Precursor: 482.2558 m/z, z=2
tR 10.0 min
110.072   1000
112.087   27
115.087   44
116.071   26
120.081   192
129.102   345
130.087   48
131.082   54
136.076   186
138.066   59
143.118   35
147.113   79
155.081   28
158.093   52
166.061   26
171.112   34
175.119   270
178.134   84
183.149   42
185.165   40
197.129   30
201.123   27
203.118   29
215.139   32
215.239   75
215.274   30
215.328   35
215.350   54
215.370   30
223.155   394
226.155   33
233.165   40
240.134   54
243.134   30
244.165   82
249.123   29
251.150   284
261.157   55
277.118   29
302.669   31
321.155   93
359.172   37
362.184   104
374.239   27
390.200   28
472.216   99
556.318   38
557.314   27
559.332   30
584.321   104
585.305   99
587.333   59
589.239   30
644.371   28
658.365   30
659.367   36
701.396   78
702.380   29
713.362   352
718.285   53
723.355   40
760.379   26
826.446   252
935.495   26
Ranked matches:
* HLEFVYR	secure
Modifications: none
Formula: C46H66N12O11
Calculated monoisotopic mass: 962.4974 Da
Precursor error: -0.4 ppm
Bond coverage: 4 of 6
Order taken from the database: F4-Y6
Ions assigned: y1 +R = 175.119, y4 +FVY = 584.321, y5 +E = 713.362, y6 +L = 826.446, b2 +HL = 251.150, y1-NH3 = 158.093, y2-NH3 = 321.155, b3-H2O = 362.184, a2 = 223.155, LE-CO internal = 215.139, LE internal = 243.134, EF-CO internal = 249.123, EF internal = 277.118, LEF internal = 390.200, immonium H = 110.072, immonium R-NH3 = 112.087, immonium F = 120.081, immonium Y = 136.076

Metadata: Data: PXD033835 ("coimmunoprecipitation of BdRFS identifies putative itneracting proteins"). The sample analysed here came from Brachypodium distachyon. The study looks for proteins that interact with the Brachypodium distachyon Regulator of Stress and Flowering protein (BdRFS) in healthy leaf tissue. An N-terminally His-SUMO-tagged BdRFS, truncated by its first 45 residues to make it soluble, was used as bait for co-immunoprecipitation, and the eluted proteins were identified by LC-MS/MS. Experimental condition: material: leaf; health: healthy; extract: co-immunoprecipitation eluate, in-gel trypsin digest. Enzyme used for proteolysis: trypsin. Instrument = Q Exactive HF; fragmentation = HCD.